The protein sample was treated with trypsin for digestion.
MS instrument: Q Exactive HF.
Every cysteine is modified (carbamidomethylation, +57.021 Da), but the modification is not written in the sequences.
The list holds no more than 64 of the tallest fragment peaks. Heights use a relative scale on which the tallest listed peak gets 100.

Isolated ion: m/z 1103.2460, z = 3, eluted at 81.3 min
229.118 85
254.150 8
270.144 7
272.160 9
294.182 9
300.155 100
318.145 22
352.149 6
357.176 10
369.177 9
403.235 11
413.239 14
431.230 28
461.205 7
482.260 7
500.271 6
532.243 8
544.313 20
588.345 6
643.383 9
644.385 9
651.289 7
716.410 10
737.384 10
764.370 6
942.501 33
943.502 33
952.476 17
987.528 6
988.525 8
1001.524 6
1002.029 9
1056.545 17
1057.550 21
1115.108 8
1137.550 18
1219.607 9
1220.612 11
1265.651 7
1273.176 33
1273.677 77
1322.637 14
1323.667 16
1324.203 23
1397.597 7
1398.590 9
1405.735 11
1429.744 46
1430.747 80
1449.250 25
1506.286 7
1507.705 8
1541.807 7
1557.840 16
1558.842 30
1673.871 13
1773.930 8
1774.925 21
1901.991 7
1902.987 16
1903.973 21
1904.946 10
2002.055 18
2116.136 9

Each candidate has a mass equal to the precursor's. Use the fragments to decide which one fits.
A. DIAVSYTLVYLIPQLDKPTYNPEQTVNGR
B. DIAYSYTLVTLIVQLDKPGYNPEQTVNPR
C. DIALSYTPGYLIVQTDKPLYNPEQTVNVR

Candidate C.

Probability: 99%
Peak assignments:
b3 300.155
b2 229.118
y12 13C 1430.747
y12 1429.744
y8 13C 943.502
y8 942.501
internal PGYL 431.230
internal PGY 318.145
y9 13C 1057.550
internal PGYLI 544.313
y9 1056.545
y13 1557.840
b4 413.239
y10 13C 1220.612
y6 716.410
internal PGYLIV 643.383
y10 1219.607
a3 272.160
y15 1773.930
b18 2+ 988.525
y16 1901.991
b5-H2O 482.260
internal SYT 352.149
b5 500.271
y5 588.345